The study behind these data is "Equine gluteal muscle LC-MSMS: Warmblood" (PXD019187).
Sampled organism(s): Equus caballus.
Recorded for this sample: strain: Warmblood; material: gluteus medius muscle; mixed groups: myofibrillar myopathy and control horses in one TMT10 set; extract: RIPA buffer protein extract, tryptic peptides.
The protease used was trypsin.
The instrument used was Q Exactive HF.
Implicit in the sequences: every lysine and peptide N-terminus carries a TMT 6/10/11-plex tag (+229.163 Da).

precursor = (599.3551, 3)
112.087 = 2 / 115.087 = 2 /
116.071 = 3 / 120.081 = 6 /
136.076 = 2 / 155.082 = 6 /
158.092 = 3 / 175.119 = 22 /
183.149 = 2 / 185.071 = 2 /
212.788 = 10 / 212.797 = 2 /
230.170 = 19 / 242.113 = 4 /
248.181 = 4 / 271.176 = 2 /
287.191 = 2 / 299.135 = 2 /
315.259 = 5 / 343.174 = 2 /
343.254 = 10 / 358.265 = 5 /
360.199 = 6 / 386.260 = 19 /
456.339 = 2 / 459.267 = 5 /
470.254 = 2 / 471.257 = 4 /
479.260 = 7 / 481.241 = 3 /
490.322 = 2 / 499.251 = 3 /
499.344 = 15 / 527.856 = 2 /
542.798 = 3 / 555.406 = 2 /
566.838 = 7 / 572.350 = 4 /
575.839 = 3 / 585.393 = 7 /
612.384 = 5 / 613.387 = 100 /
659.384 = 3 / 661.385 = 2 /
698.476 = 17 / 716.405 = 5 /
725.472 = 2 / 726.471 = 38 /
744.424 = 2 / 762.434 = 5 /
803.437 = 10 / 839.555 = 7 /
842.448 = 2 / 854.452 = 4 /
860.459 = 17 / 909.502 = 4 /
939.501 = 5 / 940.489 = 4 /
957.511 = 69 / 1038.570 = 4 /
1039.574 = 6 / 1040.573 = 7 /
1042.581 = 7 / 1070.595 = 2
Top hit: GVINILPGSGSLVGQR, probability 0.99
Monoisotopic mass: 1795.0519 Da
Mass error: -4.7 ppm
Intensity explained: 77%
Bonds covered: 14 of 15
Protein match: 10-formyltetrahydrofolate dehydrogenase (ALDH1L1, H9H007)
Organism: Equus caballus
Precursor neutral mass: 1795.043 Da
Residues the ladder does not order: G14-Q15
Marked peaks:
| m/z | ion |
|---|---|
| 112.09 | imm. R-NH3 |
| 155.08 | internal PG |
| 158.09 | y1-NH3 |
| 175.12 | y1 |
| 230.17 | cleaved tag |
| 242.11 | internal PGS |
| 287.19 | b1 |
| 299.14 | internal PGSG |
| 343.17 | y3-NH3 |
| 358.27 | a2 |
| 360.20 | y3 |
| 386.26 | b2 |
| 459.27 | y4 |
| 470.25 | y10-H2O++ |
| 479.26 | y10++ |
| 499.25 | internal PGSGSL |
| 499.34 | b3 |
| 572.35 | y5 |
| 585.39 | a4 |
| 613.39 | b4 |
| 659.38 | y6 |
| 698.48 | a5 |
| 716.41 | y7 |
| 726.47 | b5 |
| 803.44 | y8 |
| 839.56 | b6 |
| 842.45 | y9-H2O |
| 860.46 | y9 |
| 939.50 | y10-H2O |
| 940.49 | y10-NH3 |
| 957.51 | y10 |
| 1070.60 | y11 |